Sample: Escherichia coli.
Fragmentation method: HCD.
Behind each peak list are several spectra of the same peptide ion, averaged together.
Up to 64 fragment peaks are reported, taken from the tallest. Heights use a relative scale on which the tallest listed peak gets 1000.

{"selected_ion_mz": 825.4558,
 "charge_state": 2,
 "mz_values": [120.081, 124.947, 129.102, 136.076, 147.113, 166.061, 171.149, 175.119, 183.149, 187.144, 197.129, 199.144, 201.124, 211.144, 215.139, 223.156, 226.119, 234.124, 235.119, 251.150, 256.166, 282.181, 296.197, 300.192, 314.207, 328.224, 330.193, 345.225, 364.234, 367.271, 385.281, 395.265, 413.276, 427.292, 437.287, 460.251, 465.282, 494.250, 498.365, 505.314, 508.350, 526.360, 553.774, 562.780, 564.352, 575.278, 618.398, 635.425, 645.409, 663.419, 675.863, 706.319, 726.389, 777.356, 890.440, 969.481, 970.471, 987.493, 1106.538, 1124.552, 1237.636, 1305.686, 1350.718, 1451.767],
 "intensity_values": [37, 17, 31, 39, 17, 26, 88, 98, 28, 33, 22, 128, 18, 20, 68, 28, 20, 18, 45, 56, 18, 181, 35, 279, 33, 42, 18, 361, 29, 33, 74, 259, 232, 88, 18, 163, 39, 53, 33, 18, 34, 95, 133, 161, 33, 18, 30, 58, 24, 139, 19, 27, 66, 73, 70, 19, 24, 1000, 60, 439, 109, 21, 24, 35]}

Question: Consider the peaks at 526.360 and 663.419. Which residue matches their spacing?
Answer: The distance between the peaks is 137.059, which fits the residue mass of histidine (H), 137.059.

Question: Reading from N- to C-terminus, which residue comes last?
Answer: Arginine, R.

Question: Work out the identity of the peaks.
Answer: 175.119 = y(1)+ +R | 345.225 = y(3)+ +GL | 460.251 = y(4)+ +D | 575.278 = y(5)+ +D | 706.319 = y(6)+ +M | 777.356 = y(7)+ +A | 890.440 = y(8)+ +I | 987.493 = y(9)+ +P | 494.250 = y(9)++ | 1124.552 = y(10)+ +H | 562.780 = y(10)++ | 1237.636 = y(11)+ +I | 1350.718 = y(12)+ +L | 675.863 = y(12)++ | 1451.767 = y(13)+ +T | 726.389 = y(13)++ | 199.144 = b(2)+ +VV | 300.192 = b(3)+ +T | 413.276 = b(4)+ +L | 526.360 = b(5)+ +I | 663.419 = b(6)+ +H | 1305.686 = b(12)+ | 969.481 = y(9)-H2O+ | 970.471 = y(9)-NH3+ | 1106.538 = y(10)-H2O+ | 553.774 = y(10)-H2O++ | 282.181 = b(3)-H2O+ | 395.265 = b(4)-H2O+ | 508.350 = b(5)-H2O+ | 645.409 = b(6)-H2O+ | 171.149 = a(2)+ | 385.281 = a(4)+ | 498.365 = a(5)+ | 635.425 = a(6)+ | 183.149 = internal PI-CO | 187.144 = internal TL-CO | 197.129 = internal TL-H2O | 201.124 = internal VT | 211.144 = internal PI | 215.139 = internal TL | 223.156 = internal IH-CO | 235.119 = internal HP | 251.150 = internal IH | 296.197 = internal VTL-H2O | 314.207 = internal VTL | 328.224 = internal TLI | 364.234 = internal LIH | 427.292 = internal VTLI | 465.282 = internal TLIH

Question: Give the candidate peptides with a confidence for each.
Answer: {"VVTLIHPIAMDDGLR": 0.99}

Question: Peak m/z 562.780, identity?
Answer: Ion y(10)++ is the peak at m/z 562.780: the last 10 residues (HPIAMDDGLR), charge 2+.

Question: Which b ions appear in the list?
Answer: b2, b3, b4, b5, b6 and b12.

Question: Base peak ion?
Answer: Peak m/z 987.493 -> y(9)+: the last 9 residues (PIAMDDGLR), charge 1+.